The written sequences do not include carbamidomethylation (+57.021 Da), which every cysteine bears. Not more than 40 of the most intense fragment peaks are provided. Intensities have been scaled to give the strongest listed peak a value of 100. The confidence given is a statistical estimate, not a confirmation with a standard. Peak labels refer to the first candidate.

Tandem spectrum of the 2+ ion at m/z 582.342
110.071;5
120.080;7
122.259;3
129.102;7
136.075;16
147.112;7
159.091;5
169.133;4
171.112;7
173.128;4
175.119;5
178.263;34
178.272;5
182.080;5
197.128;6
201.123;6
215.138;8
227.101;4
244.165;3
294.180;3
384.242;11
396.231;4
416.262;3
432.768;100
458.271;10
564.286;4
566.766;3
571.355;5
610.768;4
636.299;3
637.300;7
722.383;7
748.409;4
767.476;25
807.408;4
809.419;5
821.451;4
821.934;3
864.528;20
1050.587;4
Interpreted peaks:
y(1): 175.119
y(4): 458.271
y(5): 571.355
y(7): 767.476
y(7)++: 384.242
y(8): 864.528
y(8)++: 432.768
y(10): 1050.587
b(2): 171.112
PV-CO internal: 169.133
PV internal: 197.128
EP internal: 227.101
PPV internal: 294.180
Proposed sequence: LGEPPVLPVSR
Confidence: very high
PTMs: none | Theoretical neutral mass: 1162.6710 Da | Intensity explained: 55% | Backbone bonds with an ion: 7 of 10 | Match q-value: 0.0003 | Protein: Extracellular leucine rich repeat and fibronectin type III domain containing 2 (ELFN2, A0A096MLG0) | Residues the ladder does not order: P5-V6, P8-S10

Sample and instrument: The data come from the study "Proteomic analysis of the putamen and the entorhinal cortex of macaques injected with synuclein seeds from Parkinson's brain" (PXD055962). The sample: organism: Papio (baboon). The digestion used trypsin. The fragmentation method was HCD, and the measurements were made on Orbitrap Fusion Lumos.